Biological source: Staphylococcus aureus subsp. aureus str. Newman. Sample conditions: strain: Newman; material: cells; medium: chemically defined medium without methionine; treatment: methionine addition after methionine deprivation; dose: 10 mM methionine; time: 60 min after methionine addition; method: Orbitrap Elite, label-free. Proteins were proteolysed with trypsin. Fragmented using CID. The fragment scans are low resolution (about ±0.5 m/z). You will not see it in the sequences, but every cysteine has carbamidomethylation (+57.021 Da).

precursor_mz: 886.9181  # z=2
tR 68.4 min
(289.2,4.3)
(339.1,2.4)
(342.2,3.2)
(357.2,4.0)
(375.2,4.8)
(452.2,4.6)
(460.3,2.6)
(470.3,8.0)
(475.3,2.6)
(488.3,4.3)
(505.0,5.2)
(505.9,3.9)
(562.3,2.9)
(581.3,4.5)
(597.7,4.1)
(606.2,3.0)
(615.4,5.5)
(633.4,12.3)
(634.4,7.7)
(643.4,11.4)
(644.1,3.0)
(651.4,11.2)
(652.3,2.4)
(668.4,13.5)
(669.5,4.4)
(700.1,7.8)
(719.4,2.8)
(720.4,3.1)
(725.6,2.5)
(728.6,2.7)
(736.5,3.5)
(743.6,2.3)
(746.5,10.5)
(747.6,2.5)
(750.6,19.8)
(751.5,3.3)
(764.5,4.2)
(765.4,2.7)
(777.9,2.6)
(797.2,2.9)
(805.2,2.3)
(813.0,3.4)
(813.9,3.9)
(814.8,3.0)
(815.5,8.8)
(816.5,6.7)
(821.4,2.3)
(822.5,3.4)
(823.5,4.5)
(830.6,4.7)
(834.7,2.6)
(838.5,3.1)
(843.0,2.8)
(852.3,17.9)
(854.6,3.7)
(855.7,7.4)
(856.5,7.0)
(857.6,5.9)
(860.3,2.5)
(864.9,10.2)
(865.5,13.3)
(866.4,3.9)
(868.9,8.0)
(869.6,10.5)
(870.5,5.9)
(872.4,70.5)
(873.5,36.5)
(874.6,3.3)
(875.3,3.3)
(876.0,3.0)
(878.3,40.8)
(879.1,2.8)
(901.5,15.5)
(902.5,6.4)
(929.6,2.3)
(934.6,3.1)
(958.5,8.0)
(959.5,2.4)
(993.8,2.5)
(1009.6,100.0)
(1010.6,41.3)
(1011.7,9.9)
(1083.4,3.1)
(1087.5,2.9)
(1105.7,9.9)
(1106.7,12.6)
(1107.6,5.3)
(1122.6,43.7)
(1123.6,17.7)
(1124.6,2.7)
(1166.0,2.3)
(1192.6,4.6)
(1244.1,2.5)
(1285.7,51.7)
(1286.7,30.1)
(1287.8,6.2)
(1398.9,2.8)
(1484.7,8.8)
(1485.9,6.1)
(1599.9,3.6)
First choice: SGETIYIHGFSYENR
Match probability: 0.99
Modified residues: none; Explained intensity: 69%; Backbone bonds with an ion: 10 of 14; Organism: Staphylococcus aureus; Neutral mass: 1771.822 Da; Order taken from the database: S1-E3, Y12-E13, N14-R15
Peaks accounted for:
289.2,y2
357.2,b4-H2O
375.2,b4
460.3,a5
470.3,b5-H2O
488.3,b5
581.3,y4
633.4,b6-H2O
643.4,y10++
651.4,b6
652.3,b6 13C
668.4,y5
669.5,y5 13C
736.5,a7
746.5,b7-H2O
747.6,b7-H2O 13C
750.6,y12++
764.5,b7
815.5,y6
872.4,y7
873.5,y7 13C
878.3,precursor-H2O++
901.5,b8
902.5,b8 13C
958.5,b9
959.5,b9 13C
1009.6,y8
1010.6,y8 13C
1087.5,b10-H2O
1105.7,b10
1122.6,y9
1123.6,y9 13C
1192.6,b11
1285.7,y10
1286.7,y10 13C
1484.7,b13
1485.9,b13 13C